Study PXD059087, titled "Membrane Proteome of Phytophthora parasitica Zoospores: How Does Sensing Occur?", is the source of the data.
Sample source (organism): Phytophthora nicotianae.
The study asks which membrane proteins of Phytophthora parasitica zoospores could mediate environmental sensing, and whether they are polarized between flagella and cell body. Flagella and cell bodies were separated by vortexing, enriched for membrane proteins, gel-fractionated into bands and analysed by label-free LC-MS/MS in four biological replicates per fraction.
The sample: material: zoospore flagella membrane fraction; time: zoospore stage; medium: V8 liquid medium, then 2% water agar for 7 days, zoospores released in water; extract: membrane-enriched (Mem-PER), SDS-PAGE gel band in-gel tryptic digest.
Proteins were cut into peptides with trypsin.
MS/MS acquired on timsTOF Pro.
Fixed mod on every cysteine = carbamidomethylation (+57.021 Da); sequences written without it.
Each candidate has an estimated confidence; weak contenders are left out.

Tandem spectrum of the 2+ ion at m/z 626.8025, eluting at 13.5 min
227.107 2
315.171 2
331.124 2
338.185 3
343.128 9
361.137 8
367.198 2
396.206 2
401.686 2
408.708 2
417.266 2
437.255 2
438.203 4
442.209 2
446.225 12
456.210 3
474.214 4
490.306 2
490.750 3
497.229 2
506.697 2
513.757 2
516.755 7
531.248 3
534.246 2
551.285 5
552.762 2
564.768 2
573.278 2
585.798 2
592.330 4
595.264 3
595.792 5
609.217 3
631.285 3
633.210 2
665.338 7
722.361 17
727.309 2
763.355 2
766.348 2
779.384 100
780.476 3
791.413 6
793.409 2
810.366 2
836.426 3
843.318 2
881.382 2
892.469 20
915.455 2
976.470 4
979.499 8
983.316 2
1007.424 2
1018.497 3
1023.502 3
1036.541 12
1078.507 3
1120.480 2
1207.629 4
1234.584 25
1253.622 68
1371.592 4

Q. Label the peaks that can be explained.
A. {"y2": 338.185, "b4-H2O": 343.128, "b4": 361.137, "y3": 437.255, "a5": 446.225, "b5-H2O": 456.210, "b5": 474.214, "b6": 531.248, "y5": 665.338, "y6": 722.361, "y7": 779.384, "y8": 892.469, "y9": 979.499, "y10-H2O": 1018.497}

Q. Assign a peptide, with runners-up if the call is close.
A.
#1 DTGSLGGNNVYR (99%)